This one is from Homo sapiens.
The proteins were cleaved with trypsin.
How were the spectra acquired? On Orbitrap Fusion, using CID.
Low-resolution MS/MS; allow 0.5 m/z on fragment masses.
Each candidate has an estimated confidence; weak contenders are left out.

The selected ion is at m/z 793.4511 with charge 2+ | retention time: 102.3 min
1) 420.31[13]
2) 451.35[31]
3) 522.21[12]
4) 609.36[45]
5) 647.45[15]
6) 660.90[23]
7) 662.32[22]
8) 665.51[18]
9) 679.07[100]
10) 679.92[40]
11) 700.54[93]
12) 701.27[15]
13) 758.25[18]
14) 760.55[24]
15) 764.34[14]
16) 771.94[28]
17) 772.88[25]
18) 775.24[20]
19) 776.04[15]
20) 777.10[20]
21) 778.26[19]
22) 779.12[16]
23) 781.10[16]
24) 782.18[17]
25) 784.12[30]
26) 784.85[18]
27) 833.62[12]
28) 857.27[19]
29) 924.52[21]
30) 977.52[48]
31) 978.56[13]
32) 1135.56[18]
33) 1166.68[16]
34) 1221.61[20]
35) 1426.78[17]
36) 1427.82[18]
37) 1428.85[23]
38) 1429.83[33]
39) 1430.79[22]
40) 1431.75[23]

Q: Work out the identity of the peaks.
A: y1 +K[TMTpro] 451.35 | y2 +A 522.21 | y3 +S 609.36 | y6 +SLD 924.52 | y8 +EI 1166.68 | b1 +[TMTpro]-D 420.31 | b3 +EI 662.32 | b6 +SLD 977.52 | b8 +SA 1135.56 | p-H2O++ 784.12 | b6 M+1 978.56

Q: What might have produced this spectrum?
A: [TMTpro]-DEISLDSAK[TMTpro] (98%)

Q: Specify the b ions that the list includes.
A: b1, b3, b6 and b8.

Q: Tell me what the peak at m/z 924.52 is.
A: The ion observed at m/z 924.52 is y6. It represents the last 6 residues (SLDSAK), charge 1+.

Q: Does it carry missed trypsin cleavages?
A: No site was missed.

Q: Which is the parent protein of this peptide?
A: Breast cancer type 1 susceptibility protein (BRCA1, P38398), residues 214 to 222.